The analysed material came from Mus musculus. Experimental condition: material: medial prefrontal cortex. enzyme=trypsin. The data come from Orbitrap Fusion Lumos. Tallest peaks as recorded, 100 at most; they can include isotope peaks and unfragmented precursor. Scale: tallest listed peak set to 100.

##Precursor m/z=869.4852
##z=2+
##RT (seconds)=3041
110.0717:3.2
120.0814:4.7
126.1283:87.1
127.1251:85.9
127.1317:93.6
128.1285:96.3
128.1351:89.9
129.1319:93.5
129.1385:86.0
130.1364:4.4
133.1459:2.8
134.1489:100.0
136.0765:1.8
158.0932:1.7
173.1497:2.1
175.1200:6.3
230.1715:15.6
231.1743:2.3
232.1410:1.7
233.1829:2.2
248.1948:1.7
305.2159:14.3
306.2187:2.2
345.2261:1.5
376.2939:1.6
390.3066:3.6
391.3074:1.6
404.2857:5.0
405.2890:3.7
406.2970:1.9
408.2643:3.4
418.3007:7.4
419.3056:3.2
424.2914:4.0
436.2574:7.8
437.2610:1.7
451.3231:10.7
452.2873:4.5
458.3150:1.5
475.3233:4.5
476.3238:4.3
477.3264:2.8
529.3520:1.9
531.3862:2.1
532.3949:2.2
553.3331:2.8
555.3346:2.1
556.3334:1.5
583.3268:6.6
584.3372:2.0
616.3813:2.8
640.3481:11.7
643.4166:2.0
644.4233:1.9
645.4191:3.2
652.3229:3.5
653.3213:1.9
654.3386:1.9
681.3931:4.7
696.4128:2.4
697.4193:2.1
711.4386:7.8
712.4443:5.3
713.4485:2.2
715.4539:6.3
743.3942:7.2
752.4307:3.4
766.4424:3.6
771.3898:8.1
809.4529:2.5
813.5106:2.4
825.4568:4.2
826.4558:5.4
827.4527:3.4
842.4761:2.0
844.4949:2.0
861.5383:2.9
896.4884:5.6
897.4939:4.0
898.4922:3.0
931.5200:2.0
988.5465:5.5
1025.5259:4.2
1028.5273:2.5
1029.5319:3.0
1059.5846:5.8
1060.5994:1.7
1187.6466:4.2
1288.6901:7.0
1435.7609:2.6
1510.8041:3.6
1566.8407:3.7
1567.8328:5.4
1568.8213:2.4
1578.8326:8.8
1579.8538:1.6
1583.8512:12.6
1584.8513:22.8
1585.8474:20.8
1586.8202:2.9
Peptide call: (tmtpro)-MFLEAMPYK(tmtpro)
Match probability: 99%
Close rivals: none found
PTMs: a TMTpro tag on the N-terminus and a TMTpro tag on K9
Chemical formula: C69[13C]14H130N12[15N]4O19S2
Monoisotopic mass: 1736.9491 Da
Precursor error: +3.9 ppm
Cleavages seen: 7 of 8
From protein: Rab5 GDP/GTP exchange factor (Rabgef1, Q9JM13)
Observed mass: 1736.956 Da
Peak assignments: y1 = 451.3231; y3 = 711.4386; y4 = 842.4761; b1 = 436.2574; b2 = 583.3268; b3 = 696.4128; b4 = 825.4568; b5 = 896.4884; y6-NH3 = 1025.5259; a1 = 408.2643; a2 = 555.3346; imm. F = 120.0814; imm. Y = 136.0765; intact tag = 305.2159; tag reporter = 126.1283; tag reporter = 127.1251; tag reporter = 127.1317; tag reporter = 128.1285; tag reporter = 128.1351; tag reporter = 129.1319; tag reporter = 129.1385; tag reporter = 130.1364; tag reporter = 133.1459; tag reporter = 134.1489; intact tag M+1 = 306.2187; b1 M+1 = 437.2610; a2 M+1 = 556.3334; b3 M+1 = 697.4193; y3 M+1 = 712.4443; y3 M+2 = 713.4485; b5 M+1 = 897.4939; b5 M+2 = 898.4922